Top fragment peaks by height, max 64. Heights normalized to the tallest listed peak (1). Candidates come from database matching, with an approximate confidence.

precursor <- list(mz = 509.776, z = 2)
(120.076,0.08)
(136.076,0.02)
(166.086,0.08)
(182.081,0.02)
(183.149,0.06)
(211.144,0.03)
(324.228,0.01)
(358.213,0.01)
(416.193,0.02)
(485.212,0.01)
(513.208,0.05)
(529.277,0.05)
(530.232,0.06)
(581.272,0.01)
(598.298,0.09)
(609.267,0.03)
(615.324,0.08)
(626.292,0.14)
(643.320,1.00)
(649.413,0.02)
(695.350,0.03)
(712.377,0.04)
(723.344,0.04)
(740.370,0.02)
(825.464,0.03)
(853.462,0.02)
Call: IPFGNNPIF [0.99]
Molecular formula: C50H71N11O12
Monoisotopic mass: 1017.5284 Da
Cleavages seen: 6 of 8
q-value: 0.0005
Taxon: Homo sapiens
Neutral mass: 1017.537 Da
Identified fragments:
- y1, 166.086
- a2, 183.149
- b2, 211.144
- b3, 358.213
- internal-PFGN, 416.193
- b5, 529.277
- internal-PFGNN, 530.232
- a6, 615.324
- b6-NH3, 626.292
- b6, 643.320
- a7, 712.377
- b7-NH3, 723.344
- b7, 740.370
- a8, 825.464
- b8, 853.462

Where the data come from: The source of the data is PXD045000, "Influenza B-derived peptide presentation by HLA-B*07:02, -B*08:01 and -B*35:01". The sample is from Homo sapiens. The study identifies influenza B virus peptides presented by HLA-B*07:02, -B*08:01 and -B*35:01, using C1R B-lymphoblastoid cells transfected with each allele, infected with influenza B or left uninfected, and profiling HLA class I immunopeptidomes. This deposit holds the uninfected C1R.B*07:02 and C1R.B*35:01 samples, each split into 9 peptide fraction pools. Experimental condition: strain: C1R.B*35:01; material: B-lymphoblastoid cells; genotype: transfected with HLA-B*35:01; treatment: uninfected; extract: HLA class I peptides immunopurified with W6/32 antibody; fraction: pool 2. A protease was not used on the sample before the peptides were measured. The instrument was Q Exactive.